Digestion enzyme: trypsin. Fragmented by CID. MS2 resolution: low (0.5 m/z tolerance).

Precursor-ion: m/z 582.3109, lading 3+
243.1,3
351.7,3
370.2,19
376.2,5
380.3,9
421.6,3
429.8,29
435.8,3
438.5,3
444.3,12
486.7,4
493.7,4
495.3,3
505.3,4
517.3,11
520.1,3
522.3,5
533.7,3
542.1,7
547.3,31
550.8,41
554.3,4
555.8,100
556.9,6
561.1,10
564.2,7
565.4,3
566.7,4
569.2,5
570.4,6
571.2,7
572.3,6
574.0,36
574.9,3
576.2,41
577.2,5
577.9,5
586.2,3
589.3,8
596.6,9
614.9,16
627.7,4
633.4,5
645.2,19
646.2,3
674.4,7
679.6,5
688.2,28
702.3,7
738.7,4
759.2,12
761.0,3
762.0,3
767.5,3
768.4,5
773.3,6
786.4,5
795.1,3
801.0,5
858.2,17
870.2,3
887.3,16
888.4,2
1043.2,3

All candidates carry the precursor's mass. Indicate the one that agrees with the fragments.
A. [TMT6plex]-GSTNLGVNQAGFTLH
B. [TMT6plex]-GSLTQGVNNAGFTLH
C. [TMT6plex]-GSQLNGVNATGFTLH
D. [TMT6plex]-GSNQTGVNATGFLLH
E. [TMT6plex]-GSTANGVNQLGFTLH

Candidate A: [TMT6plex]-GSTNLGVNQAGFTLH. Matched b and y ions by option: 14 for A, 8 for B, 6 for C, 3 for D and 3 for E.

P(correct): 99%
Peak labels: y3 = 370.2; y4 = 517.3; y5 = 574.0; y6 = 645.2; y7 = 773.3; y8 = 887.3; y8++ = 444.3; y9++ = 493.7; y10++ = 522.3; b4 = 589.3; b5 = 702.3; b6 = 759.2; b6++ = 380.3; b7 = 858.2; b7++ = 429.8; b9++ = 550.8; b11++ = 614.9; b12++ = 688.2; b4-H2O = 571.2; a4 = 561.1; precursor-H2O+++ = 576.2; y5 iso1 = 574.9; y6 iso1 = 646.2; y8 iso1 = 888.4